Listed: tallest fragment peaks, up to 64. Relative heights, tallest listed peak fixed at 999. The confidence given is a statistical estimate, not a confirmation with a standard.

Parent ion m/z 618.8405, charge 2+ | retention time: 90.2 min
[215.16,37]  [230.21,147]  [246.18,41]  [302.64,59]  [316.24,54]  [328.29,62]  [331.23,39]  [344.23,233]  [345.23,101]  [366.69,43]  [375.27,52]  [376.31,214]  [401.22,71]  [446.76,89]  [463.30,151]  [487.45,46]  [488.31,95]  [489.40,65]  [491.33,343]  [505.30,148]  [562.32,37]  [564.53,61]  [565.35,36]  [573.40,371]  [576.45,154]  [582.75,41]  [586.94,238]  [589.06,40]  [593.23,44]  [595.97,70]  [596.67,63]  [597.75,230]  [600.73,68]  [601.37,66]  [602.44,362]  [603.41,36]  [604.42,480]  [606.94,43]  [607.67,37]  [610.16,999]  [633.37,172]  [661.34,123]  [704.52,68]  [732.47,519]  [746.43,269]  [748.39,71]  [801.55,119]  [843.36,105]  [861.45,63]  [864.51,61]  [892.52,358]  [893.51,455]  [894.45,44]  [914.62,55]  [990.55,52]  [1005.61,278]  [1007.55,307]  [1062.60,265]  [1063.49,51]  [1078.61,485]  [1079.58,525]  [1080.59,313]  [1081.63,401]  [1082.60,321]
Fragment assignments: 345.23 = y3 +LGR; 505.30 = y4 +C[+57.0215]; 633.37 = y5 +Q; 746.43 = y6 +L; 893.51 = y7 +F; 344.23 = b1 +[+229.1629]-N; 491.33 = b2 +F; 604.42 = b3 +L; 732.47 = b4 +Q; 892.52 = b5 +C[+57.0215]; 1005.61 = b6 +L; 1062.60 = b7 +G; 215.16 = y2-NH3; 328.29 = y3-NH3; 488.31 = y4-NH3; 316.24 = a1; 463.30 = a2; 576.45 = a3; 704.52 = a4; 864.51 = a5; 610.16 = precursor-H2O²⁺; 894.45 = y7 13C; 1063.49 = b7 13C
Suggested sequence: [+229.1629]-NFLQC[+57.0215]LGR, 99%
PTMs: a TMT 6/10/11-plex tag on the N-terminus and carbamidomethylation on C5 | Chemical formula: C51[13C]4H90N15[15N]O14S | Theoretical neutral mass: 1235.6648 Da | Intensity explained: 49% | Bonds covered: 7 of 7 | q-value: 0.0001 | From protein: Rab proteins geranylgeranyltransferase component A 2 (CHML, P26374) | Residues: 362-369 | Protein's organism: Homo sapiens

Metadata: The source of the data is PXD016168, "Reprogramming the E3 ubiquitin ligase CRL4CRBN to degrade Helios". Sample organism: Homo sapiens. Sample details: run type: fraction series; strain: Jurkat; material: cells; health: T-cell acute lymphoblastic leukemia cell line; time: 4 hours; tmt channels: vehicle (DMSO) x3, ALV1 1 µM, ALV2 1 µM; fraction: 11. The proteins had been digested by trypsin. Fragmentation was carried out by CID, with Orbitrap Fusion Lumos as the instrument. Fragment masses are of low resolution, good to about 0.5 m/z.